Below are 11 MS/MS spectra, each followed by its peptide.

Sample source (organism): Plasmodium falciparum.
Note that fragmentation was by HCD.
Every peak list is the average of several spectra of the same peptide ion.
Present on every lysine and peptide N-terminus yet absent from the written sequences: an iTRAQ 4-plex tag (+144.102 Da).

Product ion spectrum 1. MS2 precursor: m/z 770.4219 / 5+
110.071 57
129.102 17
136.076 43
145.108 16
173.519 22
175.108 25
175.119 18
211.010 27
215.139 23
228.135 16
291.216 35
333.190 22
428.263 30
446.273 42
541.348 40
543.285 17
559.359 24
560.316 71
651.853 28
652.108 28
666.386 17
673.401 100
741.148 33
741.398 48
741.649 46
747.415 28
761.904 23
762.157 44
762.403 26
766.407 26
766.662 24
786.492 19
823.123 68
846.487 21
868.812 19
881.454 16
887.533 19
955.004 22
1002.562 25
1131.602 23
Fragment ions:
* 175.119 = y1
* 333.190 = y3
* 560.316 = y5
* 673.401 = y6
* 786.492 = y7
* 887.533 = y8
* 1002.562 = y9
* 1131.602 = y10
* 446.273 = b3
* 559.359 = b4
* 666.386 = b13(3+)
* 823.123 = b18(3+)
* 868.812 = b19(3+)
* 543.285 = y5-NH3
* 428.263 = b3-H2O
* 541.348 = b4-H2O
* 215.139 = int(TI)
* 228.135 = int(LN)
* 110.071 = imm. H
* 136.076 = imm. Y
* 145.108 = whole tag
Interpretation: TISIPEFIEKYKDLGNGEHLEDTILNITGR
How sure: 0.90
PTMs: only the fixed ones
Calculated mass: 3847.0733 Da

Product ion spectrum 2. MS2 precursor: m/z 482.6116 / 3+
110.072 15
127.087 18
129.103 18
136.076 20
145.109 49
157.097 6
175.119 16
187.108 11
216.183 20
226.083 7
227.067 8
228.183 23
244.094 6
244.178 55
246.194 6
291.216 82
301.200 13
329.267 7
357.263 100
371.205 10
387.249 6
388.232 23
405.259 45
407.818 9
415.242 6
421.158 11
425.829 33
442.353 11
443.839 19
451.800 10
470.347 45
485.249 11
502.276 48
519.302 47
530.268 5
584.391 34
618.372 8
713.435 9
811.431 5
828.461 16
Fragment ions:
* 291.216 = y1
* 405.259 = y2
* 519.302 = y3
* 618.372 = y4
* 244.178 = b1
* 357.263 = b2
* 470.347 = b3
* 584.391 = b4
* 713.435 = b5
* 828.461 = b6
* 387.249 = y2-H2O
* 388.232 = y2-NH3
* 502.276 = y3-NH3
* 811.431 = b6-NH3
* 216.183 = a1
* 329.267 = a2
* 442.353 = a3
* 226.083 = int(NE-H2O)
* 244.094 = int(NE)
* 145.109 = whole tag
Interpretation: VIINEDVNNK
How sure: 0.99
PTMs: only the fixed ones
Calculated mass: 1444.8129 Da

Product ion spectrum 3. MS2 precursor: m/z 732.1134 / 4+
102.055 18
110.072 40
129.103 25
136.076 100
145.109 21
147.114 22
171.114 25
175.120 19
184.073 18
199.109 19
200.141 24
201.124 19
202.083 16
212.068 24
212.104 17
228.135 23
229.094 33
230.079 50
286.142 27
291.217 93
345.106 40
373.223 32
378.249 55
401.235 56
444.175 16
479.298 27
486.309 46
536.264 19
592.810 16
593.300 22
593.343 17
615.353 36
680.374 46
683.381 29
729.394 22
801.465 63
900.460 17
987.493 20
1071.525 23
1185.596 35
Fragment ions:
* 291.217 = y1
* 378.249 = y2
* 479.298 = y3
* 593.343 = y4
* 680.374 = y5
* 900.460 = y7
* 987.493 = y8
* 1185.596 = y10
* 593.300 = y10(2+)
* 373.223 = b2
* 486.309 = b3
* 615.353 = b4
* 729.394 = b5
* 1071.525 = b8
* 536.264 = y9-NH3(2+)
* 171.114 = int(PT-CO)
* 184.073 = int(SN-H2O)
* 199.109 = int(PT)
* 200.141 = int(NI-CO)
* 202.083 = int(SN)
* 228.135 = int(NI)
* 229.094 = int(NN)
* 230.079 = int(ND)
* 286.142 = int(PTS)
* 345.106 = int(NDD)
* 444.175 = int(NDDV)
* 102.055 = imm. E
* 136.076 = imm. Y
* 145.109 = whole tag
Interpretation: VEIENNNNINDDVLPTSGYSNTSK
How sure: 0.99
PTMs: only the fixed ones
Calculated mass: 2924.4243 Da

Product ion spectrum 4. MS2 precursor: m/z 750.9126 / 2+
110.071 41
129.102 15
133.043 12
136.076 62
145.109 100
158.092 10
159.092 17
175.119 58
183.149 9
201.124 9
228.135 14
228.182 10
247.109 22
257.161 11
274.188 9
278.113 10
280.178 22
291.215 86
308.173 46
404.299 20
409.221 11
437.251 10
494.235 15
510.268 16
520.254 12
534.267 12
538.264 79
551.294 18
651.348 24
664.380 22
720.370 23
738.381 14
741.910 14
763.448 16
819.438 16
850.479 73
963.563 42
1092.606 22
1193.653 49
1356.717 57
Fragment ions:
* 175.119 = y1
* 274.188 = y2
* 437.251 = y3
* 551.294 = y4
* 664.380 = y5
* 763.448 = y6
* 850.479 = y7
* 963.563 = y8
* 1092.606 = y9
* 1193.653 = y10
* 308.173 = b1
* 409.221 = b2
* 538.264 = b3
* 651.348 = b4
* 738.381 = b5
* 158.092 = y1-NH3
* 257.161 = y2-NH3
* 534.267 = y4-NH3
* 520.254 = b3-H2O
* 720.370 = b5-H2O
* 819.438 = b6-H2O
* 280.178 = a1
* 510.268 = a3
* 741.910 = prec-H2O(2+)
* 201.124 = int(IS)
* 228.135 = int(LN)
* 278.113 = int(NY)
* 136.076 = imm. Y
* 145.109 = whole tag
Interpretation: YTEISVLNYVR
How sure: 0.99
PTMs: only the fixed ones
Calculated mass: 1499.8106 Da

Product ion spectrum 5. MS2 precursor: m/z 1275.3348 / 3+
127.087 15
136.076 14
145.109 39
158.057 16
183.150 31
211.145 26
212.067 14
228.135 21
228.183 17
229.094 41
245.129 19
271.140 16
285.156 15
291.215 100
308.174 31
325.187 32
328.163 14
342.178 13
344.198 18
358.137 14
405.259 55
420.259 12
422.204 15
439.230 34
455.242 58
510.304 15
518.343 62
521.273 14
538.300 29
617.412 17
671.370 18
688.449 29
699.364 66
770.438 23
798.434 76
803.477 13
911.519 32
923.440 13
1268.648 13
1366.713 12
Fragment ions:
* 291.215 = y1
* 405.259 = y2
* 518.343 = y3
* 617.412 = y4
* 688.449 = y5
* 803.477 = y6
* 308.174 = b1
* 455.242 = b2
* 699.364 = b4
* 798.434 = b5
* 911.519 = b6
* 1268.648 = b9
* 671.370 = a4
* 770.438 = a5
* 183.150 = int(IP-CO)
* 211.145 = int(IP)
* 228.135 = int(IN)
* 229.094 = int(NN)
* 245.129 = int(FP)
* 325.187 = int(PLN)
* 328.163 = int(NNV)
* 342.178 = int(INN)
* 344.198 = int(PFV)
* 358.137 = int(NNE)
* 439.230 = int(PLNN)
* 538.300 = int(PLNNV)
* 136.076 = imm. Y
* 145.109 = whole tag
Interpretation: YFPFVINNELNNAQIPLNNVFANTEDAVLNK
How sure: 0.90
PTMs: only the fixed ones
Calculated mass: 3822.9825 Da

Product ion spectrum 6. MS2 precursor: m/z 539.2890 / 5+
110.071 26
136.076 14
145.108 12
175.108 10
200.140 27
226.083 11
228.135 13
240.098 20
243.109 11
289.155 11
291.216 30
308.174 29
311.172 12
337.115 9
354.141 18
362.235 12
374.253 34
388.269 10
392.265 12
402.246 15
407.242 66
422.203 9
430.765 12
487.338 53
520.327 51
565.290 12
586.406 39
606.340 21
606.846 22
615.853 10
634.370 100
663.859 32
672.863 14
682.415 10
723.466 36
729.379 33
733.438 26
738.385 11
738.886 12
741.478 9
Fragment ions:
* 291.216 = y1
* 392.265 = y2
* 741.478 = y5
* 672.863 = y10(2+)
* 738.385 = y11(2+)
* 308.174 = b1
* 407.242 = b2
* 520.327 = b3
* 634.370 = b4
* 733.438 = b5
* 374.253 = y2-H2O
* 487.338 = y3-H2O
* 586.406 = y4-H2O
* 723.466 = y5-H2O
* 362.235 = y5-H2O(2+)
* 430.765 = y6-H2O(2+)
* 606.340 = y9-H2O(2+)
* 663.859 = y10-H2O(2+)
* 729.379 = y11-H2O(2+)
* 200.140 = int(LN-CO)
* 228.135 = int(LN)
* 243.109 = int(QN)
* 110.071 = imm. H
* 136.076 = imm. Y
* 145.108 = whole tag
* 606.846 = y9-H2O(2+) 13C
* 738.886 = y11(2+) 13C
Interpretation: YVLNVEQNIMDGFFHHVLTK
How sure: 0.99
PTMs: only the fixed ones
Calculated mass: 2691.4087 Da

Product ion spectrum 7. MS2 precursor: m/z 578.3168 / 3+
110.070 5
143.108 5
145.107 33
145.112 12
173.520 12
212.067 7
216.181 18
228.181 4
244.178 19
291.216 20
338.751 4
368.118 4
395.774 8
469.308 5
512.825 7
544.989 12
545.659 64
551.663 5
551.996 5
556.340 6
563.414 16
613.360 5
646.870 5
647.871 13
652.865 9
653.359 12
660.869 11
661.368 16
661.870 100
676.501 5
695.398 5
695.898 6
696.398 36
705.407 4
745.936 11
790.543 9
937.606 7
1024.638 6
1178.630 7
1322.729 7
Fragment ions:
* 291.216 = y1
* 563.414 = y2
* 676.501 = y3
* 338.751 = y3(2+)
* 790.543 = y4
* 395.774 = y4(2+)
* 937.606 = y5
* 469.308 = y5(2+)
* 1024.638 = y6
* 512.825 = y6(2+)
* 556.340 = y7(2+)
* 613.360 = y8(2+)
* 244.178 = b1
* 647.871 = y9-H3PO4(2+)
* 696.398 = y10-H3PO4(2+)
* 216.181 = a1
* 545.659 = prec-H3PO4(3+)
* 145.107 = whole tag
Interpretation: VPS(+79.97)NSSFNIKK
How sure: 0.90
Alternative assignments: VPSNS(+79.97)SFNIKK (confidence 0.10)
Localization is not certain.
PTMs: phosphorylation on S3
Calculated mass: 1731.9286 Da

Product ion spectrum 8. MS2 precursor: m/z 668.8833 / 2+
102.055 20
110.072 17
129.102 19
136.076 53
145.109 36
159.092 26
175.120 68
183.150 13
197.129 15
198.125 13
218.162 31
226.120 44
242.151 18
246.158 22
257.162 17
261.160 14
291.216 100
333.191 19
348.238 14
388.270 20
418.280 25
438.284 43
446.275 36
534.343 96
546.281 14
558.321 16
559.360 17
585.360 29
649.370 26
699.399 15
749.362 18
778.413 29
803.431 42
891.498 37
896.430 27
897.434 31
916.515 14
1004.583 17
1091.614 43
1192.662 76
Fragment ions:
* 175.120 = y1
* 534.343 = y4
* 649.370 = y5
* 778.413 = y6
* 891.498 = y7
* 1004.583 = y8
* 1091.614 = y9
* 246.158 = b1
* 333.191 = b2
* 446.275 = b3
* 559.360 = b4
* 803.431 = b6
* 916.515 = b7
* 257.162 = y2-NH3
* 218.162 = a1
* 418.280 = a3
* 261.160 = int(LF)
* 102.055 = imm. E
* 145.109 = whole tag
Interpretation: TSLLEDLFVR
How sure: 0.99
PTMs: only the fixed ones
Calculated mass: 1335.7520 Da

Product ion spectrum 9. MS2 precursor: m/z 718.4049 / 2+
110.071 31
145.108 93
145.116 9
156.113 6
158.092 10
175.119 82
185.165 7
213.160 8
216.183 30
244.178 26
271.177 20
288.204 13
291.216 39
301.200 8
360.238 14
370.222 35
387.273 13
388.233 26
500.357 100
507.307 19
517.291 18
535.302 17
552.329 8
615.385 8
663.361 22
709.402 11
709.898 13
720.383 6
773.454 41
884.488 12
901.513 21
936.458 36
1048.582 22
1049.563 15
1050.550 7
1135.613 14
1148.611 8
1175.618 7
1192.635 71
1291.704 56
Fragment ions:
* 175.119 = y1
* 288.204 = y2
* 387.273 = y3
* 500.357 = y4
* 615.385 = y5
* 773.454 = y7
* 901.513 = y8
* 1048.582 = y9
* 1135.613 = y10
* 1192.635 = y11
* 244.178 = b1
* 301.200 = b2
* 388.233 = b3
* 535.302 = b4
* 663.361 = b5
* 720.383 = b6
* 936.458 = b8
* 1148.611 = b10
* 158.092 = y1-NH3
* 271.177 = y2-NH3
* 884.488 = y8-NH3
* 1175.618 = y11-NH3
* 370.222 = b3-H2O
* 517.291 = b4-H2O
* 216.183 = a1
* 360.238 = a3
* 507.307 = a4
* 709.402 = prec-H2O(2+)
* 709.898 = prec-NH3(2+)
* 185.165 = int(IV-CO)
* 213.160 = int(IV)
* 145.108 = whole tag
Interpretation: VGSFQGTDIVIR
How sure: 0.99
PTMs: only the fixed ones
Calculated mass: 1434.7953 Da

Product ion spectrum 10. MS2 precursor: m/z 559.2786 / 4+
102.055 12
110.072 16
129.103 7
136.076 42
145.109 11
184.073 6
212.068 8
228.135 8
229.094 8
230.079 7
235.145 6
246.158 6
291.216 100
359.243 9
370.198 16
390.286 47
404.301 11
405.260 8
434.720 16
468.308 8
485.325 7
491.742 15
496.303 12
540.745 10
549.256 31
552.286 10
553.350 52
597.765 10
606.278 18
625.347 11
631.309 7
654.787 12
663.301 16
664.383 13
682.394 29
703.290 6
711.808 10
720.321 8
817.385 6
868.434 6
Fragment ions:
* 291.216 = y1
* 390.286 = y2
* 553.350 = y3
* 682.394 = y4
* 246.158 = b1
* 359.243 = b2
* 496.303 = b3
* 625.347 = b4
* 370.198 = b5(2+)
* 868.434 = b6
* 434.720 = b6(2+)
* 491.742 = b7(2+)
* 549.256 = b8(2+)
* 606.278 = b9(2+)
* 663.301 = b10(2+)
* 720.321 = b11(2+)
* 664.383 = y4-H2O
* 540.745 = b8-NH3(2+)
* 597.765 = b9-NH3(2+)
* 654.787 = b10-NH3(2+)
* 711.808 = b11-NH3(2+)
* 468.308 = a3
* 228.135 = int(NL)
* 229.094 = int(NN)
* 230.079 = int(ND)
* 102.055 = imm. E
* 110.072 = imm. H
* 136.076 = imm. Y
* 145.109 = whole tag
Interpretation: TIHENENDNNNLEYVK
How sure: 0.99
PTMs: only the fixed ones
Calculated mass: 2233.0855 Da

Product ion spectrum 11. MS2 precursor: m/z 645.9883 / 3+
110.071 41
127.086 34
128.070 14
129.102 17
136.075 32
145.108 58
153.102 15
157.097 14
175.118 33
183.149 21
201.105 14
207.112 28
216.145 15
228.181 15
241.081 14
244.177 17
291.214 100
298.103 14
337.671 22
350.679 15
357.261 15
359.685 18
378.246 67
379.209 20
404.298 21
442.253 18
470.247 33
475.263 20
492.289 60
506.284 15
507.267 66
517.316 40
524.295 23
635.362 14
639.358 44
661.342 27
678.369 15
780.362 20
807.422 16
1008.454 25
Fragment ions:
* 175.118 = y1
* 780.362 = y7
* 1008.454 = y9
* 470.247 = b3
* 359.685 = b5(2+)
* 350.679 = b5-H2O(2+)
* 442.253 = a3
* 110.071 = imm. H
* 136.075 = imm. Y
* 145.108 = whole tag
Interpretation: TSHFTPLPMGNSPYSR
How sure: 0.90
PTMs: only the fixed ones
Calculated mass: 1934.9431 Da